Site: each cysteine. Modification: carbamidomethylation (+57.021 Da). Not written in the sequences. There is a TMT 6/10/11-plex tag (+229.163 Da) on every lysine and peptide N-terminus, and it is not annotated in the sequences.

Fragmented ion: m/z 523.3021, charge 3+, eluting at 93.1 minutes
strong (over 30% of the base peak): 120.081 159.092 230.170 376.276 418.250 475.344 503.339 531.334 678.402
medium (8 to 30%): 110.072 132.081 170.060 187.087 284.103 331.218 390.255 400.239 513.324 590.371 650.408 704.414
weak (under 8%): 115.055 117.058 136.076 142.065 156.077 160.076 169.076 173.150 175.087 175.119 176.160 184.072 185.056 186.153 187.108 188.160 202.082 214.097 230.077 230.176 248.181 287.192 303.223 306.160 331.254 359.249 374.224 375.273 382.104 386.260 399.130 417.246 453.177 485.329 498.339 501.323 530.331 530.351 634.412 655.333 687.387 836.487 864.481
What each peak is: 120.081 -> imm F, 159.092 -> imm W, 202.082 -> internal-ND-CO, 230.077 -> internal-ND, 230.170 -> tag ion, 303.223 -> a1, 331.218 -> b1, 359.249 -> y1-NH3, 376.276 -> y1, 390.255 -> a2, 400.239 -> b2-H2O, 418.250 -> b2, 475.344 -> y2, 503.339 -> a3, 513.324 -> b3-H2O, 531.334 -> b3, 590.371 -> y3, 650.408 -> a4, 678.402 -> b4, 687.387 -> y4-NH3, 704.414 -> y4, 836.487 -> a5, 864.481 -> b5
Sequence: TSIFWNDVK
P(correct): 0.99
Elemental formula: C68[13C]8H116N14[15N]2O19
Precursor error: +2.1 ppm
Share of listed intensity explained: 79%
Bonds covered: 8 of 8
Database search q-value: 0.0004
Source protein: Eukaryotic translation initiation factor 3 subunit B (EIF3B, P55884)

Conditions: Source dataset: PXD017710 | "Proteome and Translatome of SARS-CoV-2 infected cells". Sample species: Homo sapiens. The sample: run type: fraction series; material: cells; fraction: 7. The sample was digested using trypsin. Spectra were acquired by HCD fragmentation; the instrument was Q Exactive HF.